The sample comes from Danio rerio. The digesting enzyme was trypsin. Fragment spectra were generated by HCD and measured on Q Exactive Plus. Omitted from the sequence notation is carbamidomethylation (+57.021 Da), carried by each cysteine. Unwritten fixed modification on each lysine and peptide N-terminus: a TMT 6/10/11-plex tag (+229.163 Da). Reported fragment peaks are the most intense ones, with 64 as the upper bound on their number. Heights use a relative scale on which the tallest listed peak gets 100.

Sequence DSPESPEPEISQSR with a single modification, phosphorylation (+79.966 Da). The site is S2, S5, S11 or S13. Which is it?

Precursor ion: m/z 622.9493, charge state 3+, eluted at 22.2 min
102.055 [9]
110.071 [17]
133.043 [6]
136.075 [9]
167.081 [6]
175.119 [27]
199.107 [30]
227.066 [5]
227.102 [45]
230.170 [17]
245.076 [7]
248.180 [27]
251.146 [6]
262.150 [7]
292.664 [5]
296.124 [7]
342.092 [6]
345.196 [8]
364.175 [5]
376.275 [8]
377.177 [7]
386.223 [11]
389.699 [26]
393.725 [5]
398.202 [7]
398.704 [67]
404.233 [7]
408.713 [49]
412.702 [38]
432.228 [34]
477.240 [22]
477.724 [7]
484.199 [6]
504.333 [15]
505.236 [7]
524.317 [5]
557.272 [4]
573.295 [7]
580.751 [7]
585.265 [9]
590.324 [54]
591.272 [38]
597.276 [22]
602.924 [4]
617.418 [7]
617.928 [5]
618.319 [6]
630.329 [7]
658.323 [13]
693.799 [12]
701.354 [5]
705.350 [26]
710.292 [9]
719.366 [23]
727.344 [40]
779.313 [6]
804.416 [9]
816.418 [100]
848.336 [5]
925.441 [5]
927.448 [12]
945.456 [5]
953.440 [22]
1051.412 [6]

S5 bears the modification, and the peptide is DSPES[+79.9663]PEPEISQSR. A modification at S5 accounts for b2 at 432.228 and b4 at 658.323, whereas one at S2 does not. A modification at S5 accounts for y7++ at 408.713, y5 at 590.324 and y7 at 816.418, whereas one at S11 does not. The ion evidence from y7++ at 408.713, y5 at 590.324 and y7 at 816.418 matches a modified S5 and not a modification on S13.

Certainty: firm, 99%
Matched peaks:
mz,ion
102.055,imm(E)
175.119,y1
199.107,int(PE-CO)
227.102,int(PE)
230.170,tag ion
262.150,y2
345.196,b1
404.233,a2
408.713,y7++
432.228,b2
477.240,y4
573.295,y5-NH3
590.324,y5
630.329,a4
658.323,b4
701.354,y6-H2O
719.366,y6
727.344,b5-H3PO4
816.418,y7
927.448,y8-H2O
945.456,y8
953.440,b7-H3PO4
1051.412,b7